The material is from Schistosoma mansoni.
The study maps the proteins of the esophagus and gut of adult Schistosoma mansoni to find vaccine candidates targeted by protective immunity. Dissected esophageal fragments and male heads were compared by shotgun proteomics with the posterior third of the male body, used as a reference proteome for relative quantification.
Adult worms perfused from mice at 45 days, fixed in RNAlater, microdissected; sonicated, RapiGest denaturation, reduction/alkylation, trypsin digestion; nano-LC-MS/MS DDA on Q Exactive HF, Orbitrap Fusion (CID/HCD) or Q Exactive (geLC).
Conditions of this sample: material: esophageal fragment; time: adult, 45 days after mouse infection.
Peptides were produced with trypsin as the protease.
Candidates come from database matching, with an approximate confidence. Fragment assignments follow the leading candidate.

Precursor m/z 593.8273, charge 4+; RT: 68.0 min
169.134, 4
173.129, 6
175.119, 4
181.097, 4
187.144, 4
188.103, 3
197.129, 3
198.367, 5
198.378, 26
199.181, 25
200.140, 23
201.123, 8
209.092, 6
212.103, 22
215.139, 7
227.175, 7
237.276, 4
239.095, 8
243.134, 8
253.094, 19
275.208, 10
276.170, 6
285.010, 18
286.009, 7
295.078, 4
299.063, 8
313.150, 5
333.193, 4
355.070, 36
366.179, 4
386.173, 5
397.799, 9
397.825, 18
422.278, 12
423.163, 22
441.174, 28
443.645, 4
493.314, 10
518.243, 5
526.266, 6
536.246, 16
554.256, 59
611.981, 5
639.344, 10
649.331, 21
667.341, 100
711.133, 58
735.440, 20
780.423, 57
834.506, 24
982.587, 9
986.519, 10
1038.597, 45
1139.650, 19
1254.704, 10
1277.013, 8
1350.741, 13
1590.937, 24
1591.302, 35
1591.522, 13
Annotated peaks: 667.34: b6, 554.26: b5, 780.42: b7, 1038.60: y9, 441.17: b4, 199.18: IL-28 internal, 834.51: y7, 212.10: PN internal, 423.16: b4-18, 649.33: b6-18, 735.44: y6, 253.09: b2, 1139.65: y10, 536.25: b5-18, 1350.74: y12, 422.28: y3, 275.21: y2, 639.34: a6, 493.31: y4, 243.13: IE internal, 227.18: IL internal, 215.14: TI internal, 276.17: FK internal, 313.15: PNT internal, 187.14: TI-28 internal, 197.13: TI-18 internal
Best match: HDSTILLIEPNTGFVLEAFKK [near certain]
PTMs: none
Elemental formula: C110H174N26O32
Error: +0.6 ppm
Explained intensity: 59%
Bonds covered: 13 of 20
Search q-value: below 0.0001
Precursor neutral mass: 2371.280 Da